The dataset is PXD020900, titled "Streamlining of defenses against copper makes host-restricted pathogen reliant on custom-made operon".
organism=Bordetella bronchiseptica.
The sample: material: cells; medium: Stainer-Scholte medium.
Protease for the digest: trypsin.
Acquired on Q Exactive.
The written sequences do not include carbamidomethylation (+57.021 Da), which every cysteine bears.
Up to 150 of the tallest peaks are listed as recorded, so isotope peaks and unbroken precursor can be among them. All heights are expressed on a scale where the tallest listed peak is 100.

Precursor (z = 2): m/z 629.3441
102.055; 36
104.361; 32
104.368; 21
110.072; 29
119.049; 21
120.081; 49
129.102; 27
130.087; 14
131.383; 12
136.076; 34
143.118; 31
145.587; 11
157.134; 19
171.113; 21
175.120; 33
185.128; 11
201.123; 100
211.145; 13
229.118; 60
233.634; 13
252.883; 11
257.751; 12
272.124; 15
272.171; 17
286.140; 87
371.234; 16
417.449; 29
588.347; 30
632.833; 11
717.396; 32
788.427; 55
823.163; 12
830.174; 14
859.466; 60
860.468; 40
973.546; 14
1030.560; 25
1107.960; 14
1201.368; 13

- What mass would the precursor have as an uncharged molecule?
  Evaluating 2 × (m/z − 1.00728) gives 1256.674 Da.

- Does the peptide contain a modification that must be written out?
  No modifications to list.

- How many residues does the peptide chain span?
  13 residues.

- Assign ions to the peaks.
  imm. E at 102.055, LG-CO internal at 143.118, LA-CO internal at 157.134, LG internal at 171.113, y(1) at 175.120, LA internal at 185.128, a(2) at 201.123, b(2) at 229.118, AAE internal at 272.124, b(3) at 286.140, y(6) at 588.347, y(7) at 717.396, y(8) at 788.427, y(9) at 859.466, y(9) isotope at 860.468

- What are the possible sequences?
  DLGLAAEAALGTR - 0.99

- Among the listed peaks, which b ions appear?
  b2 and b3.